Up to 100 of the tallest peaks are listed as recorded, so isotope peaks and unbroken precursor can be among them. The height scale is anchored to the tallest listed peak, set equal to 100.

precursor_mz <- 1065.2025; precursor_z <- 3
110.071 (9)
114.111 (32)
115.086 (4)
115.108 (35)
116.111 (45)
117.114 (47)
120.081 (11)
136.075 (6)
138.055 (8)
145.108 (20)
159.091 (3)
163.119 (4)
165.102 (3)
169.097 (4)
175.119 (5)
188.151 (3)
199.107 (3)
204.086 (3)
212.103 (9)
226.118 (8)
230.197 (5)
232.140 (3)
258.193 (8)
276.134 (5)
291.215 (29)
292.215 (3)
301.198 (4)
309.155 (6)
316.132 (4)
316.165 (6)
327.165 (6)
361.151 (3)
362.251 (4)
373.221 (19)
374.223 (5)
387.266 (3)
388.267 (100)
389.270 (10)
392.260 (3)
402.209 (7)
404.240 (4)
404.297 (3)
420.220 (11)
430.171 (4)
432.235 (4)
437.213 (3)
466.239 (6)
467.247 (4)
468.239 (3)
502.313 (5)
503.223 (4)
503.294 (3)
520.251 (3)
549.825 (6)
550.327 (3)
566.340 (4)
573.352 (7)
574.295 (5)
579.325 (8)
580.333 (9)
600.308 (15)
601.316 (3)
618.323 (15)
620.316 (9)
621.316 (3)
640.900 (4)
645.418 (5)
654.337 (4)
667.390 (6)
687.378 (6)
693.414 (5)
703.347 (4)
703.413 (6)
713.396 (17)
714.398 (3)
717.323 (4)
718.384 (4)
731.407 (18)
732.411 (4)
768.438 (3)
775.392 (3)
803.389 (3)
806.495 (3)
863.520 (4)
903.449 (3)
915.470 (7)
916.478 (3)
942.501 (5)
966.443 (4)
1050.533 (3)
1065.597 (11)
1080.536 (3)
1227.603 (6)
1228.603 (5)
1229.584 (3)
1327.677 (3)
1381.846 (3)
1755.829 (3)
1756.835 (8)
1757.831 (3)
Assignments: 291.215 -> y1, 388.267 -> y2, 503.294 -> y3, 687.378 -> y5, 915.470 -> y7, 232.140 -> b1, 420.220 -> b3, 618.323 -> b5, 731.407 -> b6, 942.501 -> b8, 402.209 -> b3-H2O, 600.308 -> b5-H2O, 713.396 -> b6-H2O, 703.413 -> a6, 309.155 -> internal PNP, 316.132 -> internal PMS, 327.165 -> internal PQT, 437.213 -> internal PNPQ, 120.081 -> Imm-F, 136.075 -> Imm-Y, 145.108 -> intact tag, 114.111 -> reporter ion, 115.108 -> reporter ion, 116.111 -> reporter ion, 117.114 -> reporter ion, 389.270 -> y2 iso1, 601.316 -> b5-H2O iso1, 714.398 -> b6-H2O iso1, 732.411 -> b6 iso1, 916.478 -> y7 iso1
Top hit: (itraq4)-STSPTIPNPQTLSVFQYSADPMSPDPK(itraq4) (90%)
Molecular formula: C136[13C]6H221N33[15N]2O46S; Calculated monoisotopic mass: 3192.5893 Da; Intensity explained: 59%; Species: Mus musculus; Residues whose order the peaks leave open: T2-S3, P4-T5, P7-N8, P9-D20, P21-M22, S23-P24

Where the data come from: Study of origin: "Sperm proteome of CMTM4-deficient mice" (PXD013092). The material is from Mus musculus. Sample conditions: material: sperm; itraq mix: Cmtm4 knockout and wild type. The peptides result from digestion with trypsin. Instrument = Q Exactive.